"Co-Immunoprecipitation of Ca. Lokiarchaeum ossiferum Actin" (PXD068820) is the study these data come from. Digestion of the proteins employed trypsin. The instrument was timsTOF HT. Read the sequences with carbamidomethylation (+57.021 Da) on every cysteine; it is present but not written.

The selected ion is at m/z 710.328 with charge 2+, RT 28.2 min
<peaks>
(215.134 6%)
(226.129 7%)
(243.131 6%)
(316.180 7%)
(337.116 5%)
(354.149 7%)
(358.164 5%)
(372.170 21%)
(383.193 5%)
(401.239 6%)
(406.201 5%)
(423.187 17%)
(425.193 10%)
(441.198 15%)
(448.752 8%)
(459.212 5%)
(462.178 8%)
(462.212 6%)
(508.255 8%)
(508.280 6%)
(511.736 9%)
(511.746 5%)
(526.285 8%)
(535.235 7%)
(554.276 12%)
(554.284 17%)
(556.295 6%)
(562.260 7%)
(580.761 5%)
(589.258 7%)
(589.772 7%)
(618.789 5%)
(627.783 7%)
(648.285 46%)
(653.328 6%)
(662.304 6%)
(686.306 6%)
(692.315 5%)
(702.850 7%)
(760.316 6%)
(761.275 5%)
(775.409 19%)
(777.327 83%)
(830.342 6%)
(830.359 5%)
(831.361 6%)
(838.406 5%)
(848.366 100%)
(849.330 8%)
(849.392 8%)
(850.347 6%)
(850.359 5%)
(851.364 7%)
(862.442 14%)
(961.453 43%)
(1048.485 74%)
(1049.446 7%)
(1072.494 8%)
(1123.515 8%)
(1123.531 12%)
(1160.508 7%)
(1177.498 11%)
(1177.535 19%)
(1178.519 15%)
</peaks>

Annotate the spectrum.
243.131: b2+; 372.170: b3+; 441.198: b4-H2O+; 459.212: b4+; 554.284: b5-H2O+; 580.761: y10-NH3++; 589.258: y10++; 648.285: y5+; 777.327: y6+; 830.359: y7-H2O+; 848.366: y7+; 961.453: y8+; 1048.485: y9+; 1160.508: y10-NH3+; 1177.535: y10+

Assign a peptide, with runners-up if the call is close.
ELESLAENEEEK
Assignment confidence: secure, 99%